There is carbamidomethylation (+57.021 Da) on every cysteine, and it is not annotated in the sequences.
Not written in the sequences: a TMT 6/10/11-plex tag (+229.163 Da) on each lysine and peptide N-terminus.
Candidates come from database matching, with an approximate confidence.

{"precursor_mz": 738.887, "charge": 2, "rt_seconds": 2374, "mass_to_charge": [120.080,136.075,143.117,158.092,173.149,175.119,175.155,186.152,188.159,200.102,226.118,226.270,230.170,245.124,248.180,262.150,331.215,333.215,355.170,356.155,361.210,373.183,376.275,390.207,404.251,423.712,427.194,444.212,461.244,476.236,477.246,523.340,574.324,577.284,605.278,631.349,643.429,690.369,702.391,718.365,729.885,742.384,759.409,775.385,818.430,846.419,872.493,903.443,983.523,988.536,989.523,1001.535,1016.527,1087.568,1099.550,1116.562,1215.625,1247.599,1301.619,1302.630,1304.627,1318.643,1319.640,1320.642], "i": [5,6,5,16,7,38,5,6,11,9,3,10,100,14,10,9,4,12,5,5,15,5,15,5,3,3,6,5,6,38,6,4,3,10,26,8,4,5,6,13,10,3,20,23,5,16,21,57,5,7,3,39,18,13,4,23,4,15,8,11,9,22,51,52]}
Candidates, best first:
- MDELGAGIAQSR, 99%
Chemical formula: C58[13C]4H106N17[15N]O21S | Theoretical neutral mass: 1475.7605 Da | Intensity explained: 66% | Bond coverage: 11 of 11 | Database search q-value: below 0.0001 | Species: Homo sapiens | Neutral mass: 1475.759 Da | Order not shown by the fragments: none
Peak annotations: [(158.092, "y1-NH3"), (175.119, "y1"), (200.102, "internal AQ"), (230.170, "intact tag"), (245.124, "y2-NH3"), (262.150, "y2"), (333.215, "a1"), (361.210, "b1"), (373.183, "y3-NH3"), (390.207, "y3"), (461.244, "y4"), (476.236, "b2"), (574.324, "y5"), (577.284, "a3"), (605.278, "b3"), (631.349, "y6"), (690.369, "a4"), (702.391, "y7"), (718.365, "b4"), (729.885, "parent-H2O++"), (742.384, "y8-NH3"), (759.409, "y8"), (775.385, "b5"), (818.430, "a6"), (846.419, "b6"), (872.493, "y9"), (903.443, "b7"), (983.523, "y10-H2O"), (988.536, "a8"), (1001.535, "y10"), (1016.527, "b8"), (1087.568, "b9"), (1116.562, "y11"), (1215.625, "b10")]

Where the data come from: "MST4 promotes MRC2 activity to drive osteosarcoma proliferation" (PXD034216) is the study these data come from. The sample was obtained from Homo sapiens. The sample: strain: SaOS-2; material: osteosarcoma cells; tmt mix: MST4 overexpression and empty vector control, three replicates each. Cleaved with trypsin. Spectra were acquired by HCD fragmentation; the instrument was Orbitrap Fusion.